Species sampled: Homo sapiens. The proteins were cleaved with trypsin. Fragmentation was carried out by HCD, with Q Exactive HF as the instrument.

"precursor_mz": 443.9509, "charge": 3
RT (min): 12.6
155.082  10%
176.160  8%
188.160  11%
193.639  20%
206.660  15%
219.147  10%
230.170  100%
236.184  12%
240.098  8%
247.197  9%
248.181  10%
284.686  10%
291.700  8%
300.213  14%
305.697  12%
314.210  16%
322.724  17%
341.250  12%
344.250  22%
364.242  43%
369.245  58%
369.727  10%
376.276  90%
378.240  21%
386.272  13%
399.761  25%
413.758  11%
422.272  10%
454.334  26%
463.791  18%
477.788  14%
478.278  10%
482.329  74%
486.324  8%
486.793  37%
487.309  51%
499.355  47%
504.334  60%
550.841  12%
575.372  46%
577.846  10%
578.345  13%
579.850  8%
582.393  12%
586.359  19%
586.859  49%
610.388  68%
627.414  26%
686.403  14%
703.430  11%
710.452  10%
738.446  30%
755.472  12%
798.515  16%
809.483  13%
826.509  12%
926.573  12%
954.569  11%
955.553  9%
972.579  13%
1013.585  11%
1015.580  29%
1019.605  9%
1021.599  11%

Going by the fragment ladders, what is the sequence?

Precursor m/z = 443.9509, charge = 3+, neutral mass = 1328.831 Da.

Take water plus a proton (19.018) as the start and read the y series from the C-terminus:
y1 376.276: +357.258 = K(+229.16)
y2 504.334: +128.058 = Q
y3 575.372: +71.038 = A
y4 703.430: +128.058 = Q
Intact peptide (MH+) less the final y ion: 626.41 = residues not identified by this step

b ions: N-terminus first, starting mass one proton (1.007):
b1 386.272: +385.265 = R with the terminal +229.16
b2 499.355: +113.083 = L/I
b3 627.414: +128.059 = Q
b4 755.472: +128.058 = Q
b5 826.509: +71.037 = A
b6 954.569: +128.060 = Q
Remaining mass between the last b ion and MH+ - H2O: 357.26 = K(+229.16)

The spectrum is assigned to [TMT6plex]-RLQQAQK[TMT6plex], calculated mass 1328.829 Da. The ladders do not distinguish L from I.

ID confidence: confident
Labelled peaks: 376.276 is y1, 504.334 is y2, 575.372 is y3, 703.430 is y4, 386.272 is b1, 193.639 is b1++, 499.355 is b2, 627.414 is b3, 314.210 is b3++, 755.472 is b4, 378.240 is b4++, 826.509 is b5, 413.758 is b5++, 954.569 is b6, 477.788 is b6++, 486.324 is y2-H2O, 487.309 is y2-NH3, 686.403 is y4-NH3, 482.329 is b2-NH3, 610.388 is b3-NH3, 305.697 is b3-NH3++, 738.446 is b4-NH3, 369.727 is b4-NH3++, 809.483 is b5-NH3, 798.515 is a5, 926.573 is a6, 230.170 is whole tag